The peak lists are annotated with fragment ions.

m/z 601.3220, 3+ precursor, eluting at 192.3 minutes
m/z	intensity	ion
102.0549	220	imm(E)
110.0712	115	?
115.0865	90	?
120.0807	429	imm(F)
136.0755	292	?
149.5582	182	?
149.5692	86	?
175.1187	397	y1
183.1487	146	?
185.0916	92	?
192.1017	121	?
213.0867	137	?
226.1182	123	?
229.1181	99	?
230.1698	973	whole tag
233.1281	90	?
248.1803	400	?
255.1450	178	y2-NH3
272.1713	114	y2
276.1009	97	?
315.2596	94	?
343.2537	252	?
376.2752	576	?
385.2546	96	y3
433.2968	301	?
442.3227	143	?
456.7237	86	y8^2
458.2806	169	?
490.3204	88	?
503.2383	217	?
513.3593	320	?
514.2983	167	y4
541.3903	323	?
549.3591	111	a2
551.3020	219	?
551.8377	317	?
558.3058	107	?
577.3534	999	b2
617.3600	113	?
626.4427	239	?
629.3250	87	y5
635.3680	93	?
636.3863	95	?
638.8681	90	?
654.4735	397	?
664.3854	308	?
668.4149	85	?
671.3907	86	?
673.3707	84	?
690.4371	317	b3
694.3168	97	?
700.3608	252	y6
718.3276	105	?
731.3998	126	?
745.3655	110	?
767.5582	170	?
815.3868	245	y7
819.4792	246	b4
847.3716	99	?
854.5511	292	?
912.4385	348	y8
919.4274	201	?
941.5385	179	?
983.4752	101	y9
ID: (tmt)-FK(lac)LEAPDADELPR
Probability: 75%
Close rivals: other (prob. 25%)

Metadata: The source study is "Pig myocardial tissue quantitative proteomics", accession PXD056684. Species sampled: Sus scrofa domesticus. Sample details: strain: Large White; material: myocardial tissue. The protein sample was treated with trypsin for digestion. Mass spectrometer: Orbitrap Fusion. Fragmentation method: HCD.